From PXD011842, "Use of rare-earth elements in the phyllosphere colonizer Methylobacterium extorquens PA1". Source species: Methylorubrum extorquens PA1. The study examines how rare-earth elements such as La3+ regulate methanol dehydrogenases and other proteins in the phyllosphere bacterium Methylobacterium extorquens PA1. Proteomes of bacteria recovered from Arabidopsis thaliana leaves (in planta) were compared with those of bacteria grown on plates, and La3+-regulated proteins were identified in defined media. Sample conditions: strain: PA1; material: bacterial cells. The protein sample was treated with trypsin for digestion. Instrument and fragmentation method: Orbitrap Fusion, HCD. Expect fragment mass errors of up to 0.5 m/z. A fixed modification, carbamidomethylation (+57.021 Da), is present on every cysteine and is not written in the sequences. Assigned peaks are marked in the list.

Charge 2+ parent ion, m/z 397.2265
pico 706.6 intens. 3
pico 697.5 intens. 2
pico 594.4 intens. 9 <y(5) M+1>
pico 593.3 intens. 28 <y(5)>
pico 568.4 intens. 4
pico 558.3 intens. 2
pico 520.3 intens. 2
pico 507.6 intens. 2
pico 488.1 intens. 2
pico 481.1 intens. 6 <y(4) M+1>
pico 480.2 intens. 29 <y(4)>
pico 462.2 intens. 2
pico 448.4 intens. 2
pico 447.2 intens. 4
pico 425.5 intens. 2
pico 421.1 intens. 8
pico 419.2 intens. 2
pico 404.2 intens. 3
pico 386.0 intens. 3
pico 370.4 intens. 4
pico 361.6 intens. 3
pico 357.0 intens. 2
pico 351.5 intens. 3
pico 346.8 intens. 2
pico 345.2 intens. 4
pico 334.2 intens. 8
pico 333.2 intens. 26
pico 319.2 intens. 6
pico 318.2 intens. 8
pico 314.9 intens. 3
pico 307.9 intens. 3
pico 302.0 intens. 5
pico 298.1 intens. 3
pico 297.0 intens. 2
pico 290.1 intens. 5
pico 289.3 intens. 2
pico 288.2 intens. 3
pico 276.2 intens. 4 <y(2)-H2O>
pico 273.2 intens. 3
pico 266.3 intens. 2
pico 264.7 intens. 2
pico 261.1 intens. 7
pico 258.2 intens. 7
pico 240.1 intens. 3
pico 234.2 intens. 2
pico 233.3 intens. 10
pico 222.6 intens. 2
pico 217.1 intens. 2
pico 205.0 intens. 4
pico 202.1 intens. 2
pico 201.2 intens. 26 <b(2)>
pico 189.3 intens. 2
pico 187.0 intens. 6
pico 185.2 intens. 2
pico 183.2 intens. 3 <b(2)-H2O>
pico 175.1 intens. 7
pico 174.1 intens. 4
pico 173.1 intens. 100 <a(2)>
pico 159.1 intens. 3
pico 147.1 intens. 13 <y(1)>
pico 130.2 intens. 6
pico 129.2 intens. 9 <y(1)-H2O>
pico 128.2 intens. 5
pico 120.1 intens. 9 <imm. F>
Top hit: SLIDAFK
Conf.: fairly high, 90%
Competing matches: none close
PTMs: none | Chemical formula: C37H60N8O11 | Calculated monoisotopic mass: 792.4382 Da | Error: +0.4 ppm | Intensity explained: 52% | Protein: DUF3829 domain-containing protein (BK022_13785, A0A1S1P8G7) | Taxon: Methylorubrum extorquens | Residues the ladder does not order: S1-L2, D4-F6